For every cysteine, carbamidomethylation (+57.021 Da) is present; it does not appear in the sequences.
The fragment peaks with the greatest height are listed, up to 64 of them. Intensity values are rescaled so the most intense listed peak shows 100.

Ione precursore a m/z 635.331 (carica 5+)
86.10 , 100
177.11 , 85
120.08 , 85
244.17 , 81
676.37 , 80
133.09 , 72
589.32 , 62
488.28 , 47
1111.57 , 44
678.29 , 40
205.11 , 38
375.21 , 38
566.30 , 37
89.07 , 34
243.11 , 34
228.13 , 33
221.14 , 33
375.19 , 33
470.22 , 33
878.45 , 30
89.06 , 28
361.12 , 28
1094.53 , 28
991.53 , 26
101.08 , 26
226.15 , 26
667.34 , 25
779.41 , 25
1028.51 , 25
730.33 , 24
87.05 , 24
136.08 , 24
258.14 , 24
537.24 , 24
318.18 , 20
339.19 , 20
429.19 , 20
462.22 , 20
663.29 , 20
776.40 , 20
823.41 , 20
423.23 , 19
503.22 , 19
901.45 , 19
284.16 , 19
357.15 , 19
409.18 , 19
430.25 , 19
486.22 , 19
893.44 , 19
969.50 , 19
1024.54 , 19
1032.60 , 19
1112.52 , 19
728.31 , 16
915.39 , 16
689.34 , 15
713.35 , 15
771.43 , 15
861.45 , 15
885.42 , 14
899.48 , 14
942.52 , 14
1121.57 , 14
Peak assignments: 244.17 is y2 +PK, 375.21 is y3 +M, 488.28 is y4 +L, 589.32 is y5 +T, 676.37 is y6 +S, 228.13 is b2 +IN, 1111.57 is b19++, 226.15 is y2-H2O, 566.30 is b5-NH3, 713.35 is b6-NH3
What it could be: {"INQNLFLQGLRDKYNALYGQFSTLMPK": "weak, 60%"}
Precursor neutral mass: 3171.619 Da

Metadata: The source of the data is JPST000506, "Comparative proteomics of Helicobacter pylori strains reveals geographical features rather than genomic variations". Digestion protease: trypsin.